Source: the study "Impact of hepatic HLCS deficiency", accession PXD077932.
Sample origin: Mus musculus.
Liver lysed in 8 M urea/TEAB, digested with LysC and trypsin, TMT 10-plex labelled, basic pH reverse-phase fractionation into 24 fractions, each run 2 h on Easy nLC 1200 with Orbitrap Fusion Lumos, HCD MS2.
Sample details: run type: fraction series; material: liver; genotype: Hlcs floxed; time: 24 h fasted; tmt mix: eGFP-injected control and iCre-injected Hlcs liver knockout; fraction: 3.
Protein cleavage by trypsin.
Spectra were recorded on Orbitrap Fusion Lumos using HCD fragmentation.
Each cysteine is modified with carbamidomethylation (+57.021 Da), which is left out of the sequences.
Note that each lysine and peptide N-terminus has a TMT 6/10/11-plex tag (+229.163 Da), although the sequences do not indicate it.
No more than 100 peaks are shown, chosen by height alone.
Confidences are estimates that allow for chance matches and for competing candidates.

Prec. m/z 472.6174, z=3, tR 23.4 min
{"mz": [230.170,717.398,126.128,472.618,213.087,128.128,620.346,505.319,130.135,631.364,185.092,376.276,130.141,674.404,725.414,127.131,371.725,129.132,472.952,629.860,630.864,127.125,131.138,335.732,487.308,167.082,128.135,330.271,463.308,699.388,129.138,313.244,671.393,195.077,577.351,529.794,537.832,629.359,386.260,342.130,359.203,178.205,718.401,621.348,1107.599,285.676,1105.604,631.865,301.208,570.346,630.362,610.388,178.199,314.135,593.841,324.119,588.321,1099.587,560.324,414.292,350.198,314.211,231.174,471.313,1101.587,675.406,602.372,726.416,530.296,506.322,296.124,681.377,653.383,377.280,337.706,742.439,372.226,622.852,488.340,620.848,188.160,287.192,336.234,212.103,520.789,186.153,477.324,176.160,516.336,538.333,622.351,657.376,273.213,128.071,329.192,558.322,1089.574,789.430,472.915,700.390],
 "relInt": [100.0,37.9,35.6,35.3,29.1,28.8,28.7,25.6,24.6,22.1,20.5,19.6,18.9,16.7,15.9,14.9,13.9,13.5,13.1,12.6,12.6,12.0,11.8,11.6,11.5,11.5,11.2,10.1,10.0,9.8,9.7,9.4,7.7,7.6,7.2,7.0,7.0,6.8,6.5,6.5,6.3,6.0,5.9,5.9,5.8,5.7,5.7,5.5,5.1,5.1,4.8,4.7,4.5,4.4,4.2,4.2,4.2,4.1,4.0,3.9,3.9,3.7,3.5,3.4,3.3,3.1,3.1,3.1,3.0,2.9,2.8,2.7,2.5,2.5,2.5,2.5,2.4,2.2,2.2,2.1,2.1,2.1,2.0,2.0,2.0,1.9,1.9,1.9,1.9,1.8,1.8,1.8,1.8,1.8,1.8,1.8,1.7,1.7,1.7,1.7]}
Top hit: AIGRDPNSK - almost certain
Modifications: only the fixed ones
Elemental formula: C55[13C]8H108N16[15N]2O18
Calculated mass: 1414.8298 Da
Precursor mass error: +0.4 ppm
Intensity explained: 51%
Cleavages seen: 7 of 8
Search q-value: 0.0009
Source protein: Glutathione reductase, mitochondrial (Gsr, P47791)
Protein's organism: Mus musculus
Measured neutral mass: 1414.830 Da
Termini: one end was not made by the enzyme
Identified fragments: 126.128 reporter ion; 127.125 reporter ion; 127.131 reporter ion; 128.128 reporter ion; 128.135 reporter ion; 129.132 reporter ion; 129.138 reporter ion; 130.135 reporter ion; 130.141 reporter ion; 131.138 reporter ion; 230.170 intact tag; 231.174 intact tag M+1; 273.213 a_1; 301.208 b_1; 314.211 b_4^2; 329.192 y_4-17^2; 337.706 y_4^2; 371.725 b_5^2; 372.226 b_5^2 M+1; 376.276 y_1; 377.280 y_1 M+1; 414.292 b_2; 463.308 y_2; 472.618 precursor^3; 472.952 precursor^3 M+1; 520.789 b_8^2; 558.322 y_8^2; 560.324 y_3-17; 577.351 y_3; 610.388 b_4-17; 657.376 y_4-17; 674.404 y_4; 675.406 y_4 M+1; 725.414 b_5-17; 726.416 b_5-17 M+1; 742.439 b_5; 789.430 y_5